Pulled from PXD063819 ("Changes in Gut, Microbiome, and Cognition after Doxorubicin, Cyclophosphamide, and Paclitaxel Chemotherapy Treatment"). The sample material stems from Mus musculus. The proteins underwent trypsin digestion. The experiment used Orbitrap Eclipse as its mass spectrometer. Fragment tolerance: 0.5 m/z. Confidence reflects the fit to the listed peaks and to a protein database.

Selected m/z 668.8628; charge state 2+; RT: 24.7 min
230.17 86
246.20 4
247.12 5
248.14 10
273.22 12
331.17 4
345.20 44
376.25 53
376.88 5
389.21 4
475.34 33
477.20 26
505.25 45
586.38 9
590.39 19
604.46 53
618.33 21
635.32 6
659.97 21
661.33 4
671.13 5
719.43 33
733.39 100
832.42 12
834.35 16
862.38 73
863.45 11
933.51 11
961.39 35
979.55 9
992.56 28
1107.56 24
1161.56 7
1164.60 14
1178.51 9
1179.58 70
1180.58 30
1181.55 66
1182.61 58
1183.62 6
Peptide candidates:
1. (tmt)-DC(cam)IDEVK(tmt) - confident
PTMs: a TMT 6/10/11-plex tag on the N-terminus, carbamidomethylation on C2 and a TMT 6/10/11-plex tag on K7; Monoisotopic mass: 1335.7110 Da; Intensity explained: 59%; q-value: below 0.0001; Order taken from the database: none
Peak annotations:
376.25: y1
475.34: y2
604.46: y3
719.43: y4
832.42: y5
992.56: y6
345.20: b1
505.25: b2
618.33: b3
733.39: b4
862.38: b5
961.39: b6
586.38: y3-H2O
477.20: a2
590.39: a3
834.35: a5
933.51: a6
659.97: precursor-H2O^2
863.45: b5 13C